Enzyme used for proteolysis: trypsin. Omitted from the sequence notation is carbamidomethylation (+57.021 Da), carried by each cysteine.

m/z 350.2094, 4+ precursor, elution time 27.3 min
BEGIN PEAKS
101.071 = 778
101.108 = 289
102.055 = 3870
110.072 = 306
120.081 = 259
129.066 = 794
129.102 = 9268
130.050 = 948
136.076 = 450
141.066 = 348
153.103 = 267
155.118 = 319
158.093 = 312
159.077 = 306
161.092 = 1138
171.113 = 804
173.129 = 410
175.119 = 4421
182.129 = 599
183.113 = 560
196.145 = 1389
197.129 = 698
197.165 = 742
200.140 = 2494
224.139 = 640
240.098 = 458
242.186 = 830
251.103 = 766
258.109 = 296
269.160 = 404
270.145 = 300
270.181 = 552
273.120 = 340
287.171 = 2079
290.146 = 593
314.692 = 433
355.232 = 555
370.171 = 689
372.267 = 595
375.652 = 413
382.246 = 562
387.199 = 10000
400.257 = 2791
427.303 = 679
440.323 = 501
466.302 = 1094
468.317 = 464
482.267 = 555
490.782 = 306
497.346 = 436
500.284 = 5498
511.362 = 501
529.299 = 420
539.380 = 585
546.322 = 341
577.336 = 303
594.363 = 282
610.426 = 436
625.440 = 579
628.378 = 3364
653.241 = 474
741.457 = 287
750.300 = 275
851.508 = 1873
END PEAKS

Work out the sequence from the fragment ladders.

Converting the precursor at m/z 350.2094 (4+) to neutral mass gives 1396.808 Da.

y series read C-terminus first; origin at water plus a proton (19.018):
y1 175.119: +156.101 = R
y2 290.146: +115.027 = D
y3 387.199: +97.053 = P
y4 500.284: +113.085 = L/I
y5 628.378: +128.094 = K
y6 741.457: +113.079 = L/I
Intact peptide (MH+) less the final y ion: 656.36 = residues left unassigned

We read the b series from the N-terminus, starting from a proton (1.007):
b2 200.140: +199.133 = maybe A + K; order not shown
b3 287.171: +87.031 = S
b4 400.257: +113.086 = L/I
b5 529.299: +129.042 = E

Joining the ladders at b 529.299 and y 741.457: 128.07 = Q

The steps fix [199.133 Da]SLEQLKLPDR, where a mass stands for residues that they leave open. L stands for leucine or isoleucine, which have the same mass.

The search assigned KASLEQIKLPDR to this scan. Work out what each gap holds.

KA accounts for the 199.133 gap (calc. 199.132).
Calculated mass 1396.804 Da; observed 1396.808 Da.

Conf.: confident
Peak labels: [(175.119, "y1"), (290.146, "y2"), (387.199, "y3"), (500.284, "y4"), (628.378, "y5"), (314.692, "y5²⁺"), (741.457, "y6"), (200.140, "b2"), (287.171, "b3"), (400.257, "b4"), (529.299, "b5"), (158.093, "y1-NH3"), (273.120, "y2-NH3"), (370.171, "y3-NH3"), (482.267, "y4-H2O"), (851.508, "y7-H2O"), (490.782, "y8-H2O²⁺"), (182.129, "b2-H2O"), (183.113, "b2-NH3"), (269.160, "b3-H2O"), (270.145, "b3-NH3"), (382.246, "b4-H2O"), (546.322, "b10-NH3²⁺"), (101.108, "a1"), (141.066, "internal AS-H2O"), (159.077, "internal AS"), (240.098, "internal EQ-H2O"), (242.186, "internal IK"), (258.109, "internal EQ"), (101.071, "immonium Q"), (102.055, "immonium E")]